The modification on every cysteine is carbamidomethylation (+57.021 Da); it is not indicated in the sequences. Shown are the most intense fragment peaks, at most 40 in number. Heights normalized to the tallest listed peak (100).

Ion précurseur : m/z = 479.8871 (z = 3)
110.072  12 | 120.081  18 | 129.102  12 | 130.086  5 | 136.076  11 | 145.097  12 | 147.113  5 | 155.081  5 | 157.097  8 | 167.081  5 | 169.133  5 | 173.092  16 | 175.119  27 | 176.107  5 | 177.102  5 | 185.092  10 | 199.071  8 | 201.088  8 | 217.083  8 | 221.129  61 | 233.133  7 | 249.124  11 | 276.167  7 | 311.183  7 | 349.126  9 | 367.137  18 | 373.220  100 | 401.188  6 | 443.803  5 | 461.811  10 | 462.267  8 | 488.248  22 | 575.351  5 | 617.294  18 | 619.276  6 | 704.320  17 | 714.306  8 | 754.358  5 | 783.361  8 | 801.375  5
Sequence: TFTAESPSEDPTR [99%]
Modified residues: none; Error: -1.7 ppm; Backbone bonds with an ion: 8 of 12; From protein: Coagulation factor XI (F11, P03951); Residues: 60-72; Taxon: Homo sapiens
Peaks accounted for:
immonium F 120.081
int. TA-CO 145.097
int. TA-H2O 155.081
int. SP-CO 157.097
int. SP-H2O 167.081
int. TA 173.092
y(1) 175.119
int. SP 185.092
int. ES-H2O 199.071
int. AE 201.088
int. ES 217.083
a(2) 221.129
b(2) 249.124
y(2) 276.167
y(3) 373.220
y(7)++ 401.188
y(4) 488.248
y(5) 617.294
b(6)-H2O 619.276
y(6) 704.320
y(7)-H2O 783.361
y(7) 801.375

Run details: The specimen is from Homo sapiens. Fragmentation was carried out by HCD.